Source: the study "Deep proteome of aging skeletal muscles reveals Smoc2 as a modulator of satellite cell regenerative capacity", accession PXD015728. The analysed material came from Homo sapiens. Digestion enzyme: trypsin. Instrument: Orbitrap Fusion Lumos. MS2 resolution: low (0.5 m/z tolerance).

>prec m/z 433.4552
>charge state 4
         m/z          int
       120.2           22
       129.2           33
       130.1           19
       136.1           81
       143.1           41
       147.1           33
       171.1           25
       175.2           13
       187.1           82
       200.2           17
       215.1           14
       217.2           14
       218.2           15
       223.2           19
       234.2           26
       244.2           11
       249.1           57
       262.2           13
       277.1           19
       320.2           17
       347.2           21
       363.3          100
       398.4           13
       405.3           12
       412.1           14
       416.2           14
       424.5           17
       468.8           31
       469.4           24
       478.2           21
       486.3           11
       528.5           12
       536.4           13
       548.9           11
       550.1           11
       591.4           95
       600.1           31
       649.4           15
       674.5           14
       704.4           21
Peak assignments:
147.1 → y1
218.2 → y2
175.2 → y3 2+
486.3 → y4
649.4 → y5
548.9 → y8 2+
215.1 → b2
129.2 → y1-H2O
200.2 → y2-H2O
187.1 → a2
120.2 → imm F
136.1 → imm Y
Peptide call: DVAVSYYHFYHMAK, near certain, 99%
Modified residues: none
Elemental formula: C82H111N19O21S
Theoretical neutral mass: 1729.7923 Da
Mass error: -0.3 ppm
Explained intensity: 32%
Bonds covered: 7 of 13
Neutral mass: 1729.792 Da
Stretches of unproven order: D1-V2, A3-Y6, Y7-F9